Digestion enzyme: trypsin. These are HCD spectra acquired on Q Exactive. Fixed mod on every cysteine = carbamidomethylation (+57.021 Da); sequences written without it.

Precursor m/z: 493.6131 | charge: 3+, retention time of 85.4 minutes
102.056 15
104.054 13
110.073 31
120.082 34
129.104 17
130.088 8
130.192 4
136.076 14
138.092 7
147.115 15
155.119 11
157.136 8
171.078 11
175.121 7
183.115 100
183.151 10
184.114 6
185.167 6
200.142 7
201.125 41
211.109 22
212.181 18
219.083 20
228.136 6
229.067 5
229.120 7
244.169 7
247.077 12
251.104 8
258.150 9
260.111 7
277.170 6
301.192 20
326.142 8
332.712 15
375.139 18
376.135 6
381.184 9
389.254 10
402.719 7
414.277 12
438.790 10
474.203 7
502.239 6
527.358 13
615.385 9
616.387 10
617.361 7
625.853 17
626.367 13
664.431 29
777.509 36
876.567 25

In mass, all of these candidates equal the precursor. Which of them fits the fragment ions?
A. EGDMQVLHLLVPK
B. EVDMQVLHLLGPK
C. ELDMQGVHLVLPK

B = EVDMQVLHLLGPK.

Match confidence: 99%
Peak identities: 147.115 = y1 +K; 244.169 = y2 +P; 301.192 = y3 +G; 414.277 = y4 +L; 527.358 = y5 +L; 664.431 = y6 +H; 332.712 = y6(2+); 777.509 = y7 +L; 389.254 = y7(2+); 876.567 = y8 +V; 438.790 = y8(2+); 625.853 = y11(2+) +DMQ; 229.120 = b2 +EV; 129.104 = y1-H2O; 130.088 = y1-NH3; 211.109 = b2-H2O; 326.142 = b3-H2O; 102.056 = a1; 201.125 = a2; 200.142 = internal QV-CO; 219.083 = internal DM-CO; 228.136 = internal QV; 247.077 = internal DM; 375.139 = internal DMQ; 474.203 = internal VDMQ; 104.054 = Imm-M; 110.073 = Imm-H